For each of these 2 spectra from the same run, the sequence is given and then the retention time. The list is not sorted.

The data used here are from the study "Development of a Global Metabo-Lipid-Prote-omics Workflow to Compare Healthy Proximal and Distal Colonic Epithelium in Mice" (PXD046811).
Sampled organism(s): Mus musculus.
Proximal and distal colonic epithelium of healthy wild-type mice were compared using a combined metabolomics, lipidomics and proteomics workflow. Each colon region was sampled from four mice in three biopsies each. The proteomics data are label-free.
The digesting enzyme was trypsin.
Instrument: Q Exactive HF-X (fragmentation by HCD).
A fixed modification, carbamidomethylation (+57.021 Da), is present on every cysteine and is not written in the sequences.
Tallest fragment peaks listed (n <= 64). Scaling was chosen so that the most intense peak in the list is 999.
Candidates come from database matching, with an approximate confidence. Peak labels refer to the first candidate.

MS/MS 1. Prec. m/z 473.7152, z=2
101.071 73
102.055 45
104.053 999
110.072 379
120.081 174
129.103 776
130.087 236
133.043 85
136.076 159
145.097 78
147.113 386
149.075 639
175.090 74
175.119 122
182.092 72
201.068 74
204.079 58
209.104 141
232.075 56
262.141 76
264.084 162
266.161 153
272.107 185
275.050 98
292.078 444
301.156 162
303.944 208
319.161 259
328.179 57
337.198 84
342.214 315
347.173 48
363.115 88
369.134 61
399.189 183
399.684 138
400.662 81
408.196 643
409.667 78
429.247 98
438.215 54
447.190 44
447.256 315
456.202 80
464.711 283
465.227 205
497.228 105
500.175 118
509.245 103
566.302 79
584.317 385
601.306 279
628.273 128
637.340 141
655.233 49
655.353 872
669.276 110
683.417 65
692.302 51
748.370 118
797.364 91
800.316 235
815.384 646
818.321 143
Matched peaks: 147.113 (y1), 262.141 (y2), 319.161 (y3), 447.256 (y4), 584.317 (y5), 655.353 (y6), 328.179 (y6++), 815.384 (y7), 408.196 (y7++), 292.078 (b2), 363.115 (b3), 500.175 (b4), 628.273 (b5), 800.316 (b7), 400.662 (b7++), 129.103 (y1-H2O), 130.087 (y1-NH3), 429.247 (y4-H2O), 566.302 (y5-H2O), 637.340 (y6-H2O), 797.364 (y7-H2O), 399.189 (y7-H2O++), 399.684 (y7-NH3++), 264.084 (a2), 464.711 (precursor-H2O++), 204.079 (internal CA-CO), 209.104 (internal AH), 232.075 (internal CA), 266.161 (internal HK), 337.198 (internal AHK), 369.134 (internal CAH), 497.228 (internal CAHK), 104.053 (M immonium), 110.072 (H immonium), 133.043 (C(cam) immonium)
Possible sequences:
1) MCAHKGDK	0.99
Elution time: 32.9 minutes

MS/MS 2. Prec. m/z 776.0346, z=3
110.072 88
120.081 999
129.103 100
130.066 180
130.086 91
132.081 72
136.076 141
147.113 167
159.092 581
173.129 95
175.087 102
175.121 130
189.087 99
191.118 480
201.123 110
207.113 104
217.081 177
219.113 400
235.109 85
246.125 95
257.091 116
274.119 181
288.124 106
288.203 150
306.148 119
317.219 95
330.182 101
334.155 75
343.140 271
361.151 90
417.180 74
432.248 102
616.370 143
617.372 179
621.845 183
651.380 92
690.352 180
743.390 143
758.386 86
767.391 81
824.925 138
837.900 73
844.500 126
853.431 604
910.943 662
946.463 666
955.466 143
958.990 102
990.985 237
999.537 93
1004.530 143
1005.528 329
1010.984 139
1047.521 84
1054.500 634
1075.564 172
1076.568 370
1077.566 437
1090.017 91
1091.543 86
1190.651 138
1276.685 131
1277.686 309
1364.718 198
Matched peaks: 175.121 (y1), 288.203 (y2), 621.845 (y10++), 743.390 (y12++), 824.925 (y13++), 853.431 (y14++), 910.943 (y15++), 946.463 (y16++), 1010.984 (y17++), 1054.500 (y18++), 1090.017 (y19++), 219.113 (b2), 306.148 (b3), 417.180 (b4-H2O), 191.118 (a2), 189.087 (internal SE-CO), 217.081 (internal SE), 120.081 (F immonium), 136.076 (Y immonium)
Possible sequences:
1) FASEAN[Deamidated]GYQDNIARLEEEIR	0.99
Elution time: 91.6 minutes